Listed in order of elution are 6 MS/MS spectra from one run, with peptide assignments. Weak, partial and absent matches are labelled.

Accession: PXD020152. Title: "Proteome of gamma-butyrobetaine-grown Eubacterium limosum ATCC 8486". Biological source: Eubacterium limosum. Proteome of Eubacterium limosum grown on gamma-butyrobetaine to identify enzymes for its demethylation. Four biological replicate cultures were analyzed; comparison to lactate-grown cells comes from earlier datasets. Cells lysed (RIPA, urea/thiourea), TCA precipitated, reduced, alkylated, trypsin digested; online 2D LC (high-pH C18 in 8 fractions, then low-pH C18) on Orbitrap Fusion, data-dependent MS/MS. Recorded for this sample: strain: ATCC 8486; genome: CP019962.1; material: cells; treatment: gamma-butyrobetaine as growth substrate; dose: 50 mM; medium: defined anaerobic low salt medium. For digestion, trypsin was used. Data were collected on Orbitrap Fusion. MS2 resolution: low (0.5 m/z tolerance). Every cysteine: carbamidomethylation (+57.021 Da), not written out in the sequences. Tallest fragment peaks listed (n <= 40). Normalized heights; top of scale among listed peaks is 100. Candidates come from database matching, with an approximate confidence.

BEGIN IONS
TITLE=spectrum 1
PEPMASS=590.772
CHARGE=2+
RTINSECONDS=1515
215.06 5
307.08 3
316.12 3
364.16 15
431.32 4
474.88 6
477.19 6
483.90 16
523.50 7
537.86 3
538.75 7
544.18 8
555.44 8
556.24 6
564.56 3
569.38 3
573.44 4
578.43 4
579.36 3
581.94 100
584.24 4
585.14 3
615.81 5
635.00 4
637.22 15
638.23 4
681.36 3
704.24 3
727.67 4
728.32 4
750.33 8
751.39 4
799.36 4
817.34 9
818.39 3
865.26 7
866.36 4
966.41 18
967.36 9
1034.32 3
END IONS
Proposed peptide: VDTDLCIGCK (confidence 0.99)
Molecular formula: C47H81N13O18S2 | Measured neutral mass: 1179.529 Da | Order taken from the database: V1-D2
Marked peaks: {"307.08": "y2", "364.16": "y3", "477.19": "y4", "637.22": "y5", "750.33": "y6", "865.26": "y7", "966.41": "y8", "483.90": "y8(2+)", "215.06": "b2", "316.12": "b3", "544.18": "b5", "704.24": "b6", "817.34": "b7", "1034.32": "b9", "799.36": "b7-H2O", "581.94": "prec-H2O(2+)", "638.23": "y5 13C", "751.39": "y6 13C", "818.39": "b7 13C", "866.36": "y7 13C", "967.36": "y8 13C"}

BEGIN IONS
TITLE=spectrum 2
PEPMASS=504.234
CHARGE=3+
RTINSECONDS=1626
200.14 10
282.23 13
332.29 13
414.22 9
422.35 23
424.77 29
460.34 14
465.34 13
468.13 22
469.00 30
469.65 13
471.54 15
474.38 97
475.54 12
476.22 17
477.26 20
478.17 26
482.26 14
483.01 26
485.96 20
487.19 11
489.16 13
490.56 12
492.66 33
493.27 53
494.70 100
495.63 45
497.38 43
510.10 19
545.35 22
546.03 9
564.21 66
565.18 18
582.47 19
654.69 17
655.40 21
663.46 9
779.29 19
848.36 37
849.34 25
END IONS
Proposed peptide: QENFAEEVAAQM[Oxidation]K (confidence 0.90)
Molecular formula: C63H99N17O24S | Measured neutral mass: 1509.680 Da | Order taken from the database: Q1-E7, Q11-K13
Marked peaks: {"422.35": "y3", "493.27": "y4", "564.21": "y5", "663.46": "y6", "332.29": "y6(2+)", "848.36": "b7", "424.77": "b7(2+)", "474.38": "b8(2+)", "510.10": "b9(2+)", "545.35": "b10(2+)", "476.22": "y4-NH3", "465.34": "b8-H2O(2+)", "565.18": "y5 13C", "849.34": "b7 13C"}

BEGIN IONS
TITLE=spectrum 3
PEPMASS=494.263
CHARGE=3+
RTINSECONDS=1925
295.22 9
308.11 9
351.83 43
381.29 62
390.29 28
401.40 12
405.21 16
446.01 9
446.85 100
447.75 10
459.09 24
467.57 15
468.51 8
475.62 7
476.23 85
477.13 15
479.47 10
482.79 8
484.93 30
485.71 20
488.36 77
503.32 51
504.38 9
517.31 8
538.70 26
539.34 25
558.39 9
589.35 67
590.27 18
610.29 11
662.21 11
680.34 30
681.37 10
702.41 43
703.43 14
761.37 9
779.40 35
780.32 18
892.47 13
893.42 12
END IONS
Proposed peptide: LCAAYTVLLAEEK (confidence 0.90)
Molecular formula: C66H109N15O21S | Measured neutral mass: 1479.767 Da | Order taken from the database: L1-T6, E11-K13
Marked peaks: {"405.21": "y3", "476.23": "y4", "589.35": "y5", "295.22": "y5(2+)", "702.41": "y6", "351.83": "y6(2+)", "401.40": "y7(2+)", "680.34": "b6", "779.40": "b7", "390.29": "b7(2+)", "892.47": "b8", "446.85": "b8(2+)", "503.32": "b9(2+)", "761.37": "b7-H2O", "381.29": "b7-H2O(2+)", "488.36": "prec-H2O(3+)", "477.13": "y4 13C", "590.27": "y5 13C", "681.37": "b6 13C", "703.43": "y6 13C", "780.32": "b7 13C"}

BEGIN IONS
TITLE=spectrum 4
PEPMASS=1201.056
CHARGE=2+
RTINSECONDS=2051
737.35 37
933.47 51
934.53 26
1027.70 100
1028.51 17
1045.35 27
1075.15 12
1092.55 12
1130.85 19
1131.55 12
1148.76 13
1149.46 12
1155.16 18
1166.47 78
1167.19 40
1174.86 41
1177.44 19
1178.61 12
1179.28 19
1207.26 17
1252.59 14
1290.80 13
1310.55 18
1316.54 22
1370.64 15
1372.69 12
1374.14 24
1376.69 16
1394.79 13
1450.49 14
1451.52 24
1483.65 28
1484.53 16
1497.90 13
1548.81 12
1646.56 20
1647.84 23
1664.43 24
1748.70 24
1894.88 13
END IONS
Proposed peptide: SNTGFFTYNYDGTPVIANYEK (confidence 0.90)
Molecular formula: C110H153N25O36 | Measured neutral mass: 2400.097 Da | Order taken from the database: S1-F5, F6-Y8, N9-D11, G12-T13, P14-V15, I16-K21
Marked peaks: {"737.35": "y6", "933.47": "y8", "1483.65": "y13", "1894.88": "y16", "1310.55": "b11", "1177.44": "b10-H2O", "1450.49": "b13-H2O", "1451.52": "b13-NH3", "934.53": "y8 13C", "1178.61": "b10-H2O 13C", "1484.53": "y13 13C"}

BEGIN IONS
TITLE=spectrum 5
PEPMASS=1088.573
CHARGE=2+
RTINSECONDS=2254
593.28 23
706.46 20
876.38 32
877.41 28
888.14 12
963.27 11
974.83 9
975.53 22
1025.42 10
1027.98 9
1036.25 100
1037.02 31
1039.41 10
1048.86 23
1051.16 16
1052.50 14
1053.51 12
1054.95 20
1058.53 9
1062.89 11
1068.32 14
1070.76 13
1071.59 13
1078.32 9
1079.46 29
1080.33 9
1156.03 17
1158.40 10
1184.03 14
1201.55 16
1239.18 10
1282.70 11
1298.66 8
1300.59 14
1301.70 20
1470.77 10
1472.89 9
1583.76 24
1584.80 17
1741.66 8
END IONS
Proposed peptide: DVSITLEDSQIVGLLGTSGSGK (confidence 0.60)
Measured neutral mass: 2175.131 Da
Marked peaks: {"593.28": "y7", "706.46": "y8", "876.38": "y10", "975.53": "y11", "1201.55": "b11", "1300.59": "b12", "1470.77": "b14", "1583.76": "b15", "1282.70": "b12-H2O", "1079.46": "prec-H2O(2+)", "1584.80": "b15 13C"}

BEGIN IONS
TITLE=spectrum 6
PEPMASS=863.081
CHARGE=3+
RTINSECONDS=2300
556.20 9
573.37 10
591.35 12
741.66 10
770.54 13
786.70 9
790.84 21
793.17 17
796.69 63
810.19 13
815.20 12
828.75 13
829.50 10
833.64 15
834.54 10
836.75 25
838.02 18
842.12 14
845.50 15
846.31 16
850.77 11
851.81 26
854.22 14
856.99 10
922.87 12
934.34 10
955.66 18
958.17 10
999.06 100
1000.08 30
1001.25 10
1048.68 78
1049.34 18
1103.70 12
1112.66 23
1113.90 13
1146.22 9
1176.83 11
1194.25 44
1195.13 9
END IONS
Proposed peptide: SLYQVSDEAADMLLGHDWPGNIR (confidence 0.90)
Molecular formula: C113H171N31O37S | Measured neutral mass: 2586.221 Da | Order taken from the database: S1-L2, D7-E8, A9-R23
Marked peaks: {"833.64": "y15(2+)", "955.66": "y17(2+)", "999.06": "y18(2+)", "1048.68": "y19(2+)", "1112.66": "y20(2+)", "1194.25": "y21(2+)", "796.69": "y21(3+)", "591.35": "b5", "573.37": "b5-H2O", "556.20": "y5 or y15(3+)"}